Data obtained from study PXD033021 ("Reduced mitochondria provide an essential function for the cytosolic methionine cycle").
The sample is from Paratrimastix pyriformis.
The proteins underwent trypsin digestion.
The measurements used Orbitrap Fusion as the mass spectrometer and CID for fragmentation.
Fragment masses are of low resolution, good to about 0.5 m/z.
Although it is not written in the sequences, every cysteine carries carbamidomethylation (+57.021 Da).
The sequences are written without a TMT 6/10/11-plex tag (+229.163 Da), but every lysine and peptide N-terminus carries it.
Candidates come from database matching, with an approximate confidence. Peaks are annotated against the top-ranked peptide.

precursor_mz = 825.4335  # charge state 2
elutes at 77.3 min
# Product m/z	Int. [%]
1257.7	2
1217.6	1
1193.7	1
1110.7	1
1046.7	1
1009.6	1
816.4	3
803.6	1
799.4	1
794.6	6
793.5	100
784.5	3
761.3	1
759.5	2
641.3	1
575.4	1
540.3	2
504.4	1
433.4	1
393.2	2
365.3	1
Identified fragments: y2 +GK 433.4, y3 +A 504.4, y4 +A 575.4, b1 +Y 393.2, b2 +F 540.3, b9 1217.6, a1 365.3, precursor-H2O^2 816.4
Putative peptide: YFTGQ(deam)M(ox)TAAGK (prob. 85%)
Molecular formula: C68[13C]8H118N14[15N]2O22S | Precursor mass error: -0.7 ppm | Source protein: NAD(P) transhydrogenase, mitochondrial (PAPYR_8461, B0F474) | Observed mass: 1648.852 Da | Residues whose order the peaks leave open: T3-T7, G10-K11